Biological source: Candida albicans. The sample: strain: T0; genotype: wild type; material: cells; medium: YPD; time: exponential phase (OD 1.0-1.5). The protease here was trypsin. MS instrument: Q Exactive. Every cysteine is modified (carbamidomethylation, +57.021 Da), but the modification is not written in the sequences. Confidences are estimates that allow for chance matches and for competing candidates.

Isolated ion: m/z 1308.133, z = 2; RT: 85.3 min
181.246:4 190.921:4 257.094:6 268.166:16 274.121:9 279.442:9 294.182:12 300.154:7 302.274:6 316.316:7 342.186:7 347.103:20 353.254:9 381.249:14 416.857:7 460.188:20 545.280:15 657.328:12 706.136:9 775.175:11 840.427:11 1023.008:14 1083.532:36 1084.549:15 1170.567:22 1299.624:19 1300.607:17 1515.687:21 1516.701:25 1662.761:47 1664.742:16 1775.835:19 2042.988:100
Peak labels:
268.166 → int(GLP)
274.121 → b2
294.182 → y2
300.154 → int(EGL)
347.103 → int(CEG)
381.249 → int(LPGL)
460.188 → b4
657.328 → y5
840.427 → b8
1083.532 → y9
1170.567 → y10
1299.624 → y11
1515.687 → y13
1516.701 → y13 isotope
1662.761 → y14
1775.835 → y15
2042.988 → y18
Potential peptides:
1. LCEGLPGLLFTDESPETVEAYFK - 99%
Modifications: only the fixed ones | Molecular formula: C119H179N25O39S | Intensity explained: 72% | Protein's organism: Candida albicans | Measured neutral mass: 2614.251 Da